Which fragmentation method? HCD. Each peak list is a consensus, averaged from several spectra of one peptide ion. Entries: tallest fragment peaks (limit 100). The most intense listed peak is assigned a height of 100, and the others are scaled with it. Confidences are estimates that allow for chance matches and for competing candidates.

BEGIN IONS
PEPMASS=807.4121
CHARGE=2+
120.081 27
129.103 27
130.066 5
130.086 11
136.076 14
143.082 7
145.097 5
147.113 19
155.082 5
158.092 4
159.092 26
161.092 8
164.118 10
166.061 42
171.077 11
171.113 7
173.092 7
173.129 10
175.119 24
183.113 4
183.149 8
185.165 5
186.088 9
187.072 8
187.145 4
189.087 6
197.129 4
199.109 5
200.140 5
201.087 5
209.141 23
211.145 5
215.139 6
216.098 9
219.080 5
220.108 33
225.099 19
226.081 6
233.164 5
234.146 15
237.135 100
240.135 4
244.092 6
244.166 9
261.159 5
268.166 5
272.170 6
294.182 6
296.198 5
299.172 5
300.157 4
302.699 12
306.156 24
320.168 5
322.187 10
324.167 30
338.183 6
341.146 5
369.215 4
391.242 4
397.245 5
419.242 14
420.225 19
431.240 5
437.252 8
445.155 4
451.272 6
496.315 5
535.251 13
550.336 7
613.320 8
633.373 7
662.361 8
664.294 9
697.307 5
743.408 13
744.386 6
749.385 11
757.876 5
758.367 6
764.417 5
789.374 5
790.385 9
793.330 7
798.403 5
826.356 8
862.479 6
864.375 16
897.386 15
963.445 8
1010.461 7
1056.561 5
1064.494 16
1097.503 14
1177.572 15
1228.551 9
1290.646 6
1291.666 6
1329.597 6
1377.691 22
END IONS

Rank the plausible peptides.
VHSILTVAEEDWSK
Estimated confidence: 0.99

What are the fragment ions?
b2	237.135
b3	324.167
y1-H2O	129.103
Imm-W	159.092
b3-H2O	306.156
a2	209.141
y12	1377.691
int HS	225.099
y3	420.225
y1	147.113
y7	864.375
y9	1064.494
y10	1177.572
y2	234.146
b4-H2O	419.242
y4	535.251
y1-NH3	130.086
y5	664.294
y8	963.445
b4	437.252
b6-H2O	633.373
y6	793.330
int AE-CO	173.092
b5	550.336
int VA	171.113
y13²⁺+i	758.367
int HSI	338.183
int HSIL	451.272
int LT	215.139
y13²⁺	757.876
p-H2O²⁺	798.403
int AE	201.087
int HSI-H2O	320.168
int LT-H2O	197.129
int AEED	445.155
int LT-CO	187.145
int VAE	300.157

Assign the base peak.
m/z: 237.135 | Ion: b2 | Description: the first 2 residues (VH), charge 1+

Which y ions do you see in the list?
y1, y2, y3, y4, y5, y6, y7, y8, y9, y10, y12 and y13.

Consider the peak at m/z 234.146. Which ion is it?
mz=234.146; ion=y2; description=the last 2 residues (SK), charge 1+

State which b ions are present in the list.
b2, b3, b4 and b5.